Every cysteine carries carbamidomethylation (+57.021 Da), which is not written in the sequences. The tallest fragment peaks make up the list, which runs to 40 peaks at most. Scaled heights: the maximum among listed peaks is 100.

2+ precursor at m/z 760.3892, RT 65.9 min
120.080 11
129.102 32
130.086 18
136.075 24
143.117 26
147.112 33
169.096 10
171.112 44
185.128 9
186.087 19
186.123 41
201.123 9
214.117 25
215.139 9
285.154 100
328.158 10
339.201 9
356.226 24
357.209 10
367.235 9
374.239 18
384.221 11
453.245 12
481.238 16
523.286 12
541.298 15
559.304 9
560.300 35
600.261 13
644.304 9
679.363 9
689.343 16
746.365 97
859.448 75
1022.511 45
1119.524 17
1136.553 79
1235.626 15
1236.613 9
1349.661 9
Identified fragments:
ion	m/z
y1 +K	147.11
y3 +NI	374.24
y5 +GE	560.30
y6 +E	689.34
y7 +G	746.37
y8 +L	859.45
y9 +Y	1022.51
y10 +N	1136.55
y11 +V	1235.63
y12 +N	1349.66
b2 +VA	171.11
b3 +N	285.15
b4 +V	384.22
y1-H2O	129.10
y1-NH3	130.09
y3-H2O	356.23
y3-NH3	357.21
y10-NH3	1119.52
b5-NH3	481.24
b6-NH3	644.30
a2	143.12
internal AN	186.09
internal NV-CO	186.12
internal NV	214.12
internal NVN	328.16
immonium Y	136.08
Best match: VANVNYLGEGENIK, probability 99%
Error: -2.6 ppm
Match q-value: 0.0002
Measured neutral mass: 1518.764 Da

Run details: Palaeoproteomic analysis of dental calculus from premodern commoners buried in an urban cemetery, used to identify dietary proteins and assess the accessibility of food items. Calculus from each individual was extracted separately, and EDTA and pellet fractions were analysed by LC-MS/MS alongside bone collagen stable isotope analysis. Experimental condition: organism: Homo sapiens; material: dental calculus (archaeological). Protein digestion was performed with trypsin. Mass spectrometer Q Exactive Plus, fragmentation HCD.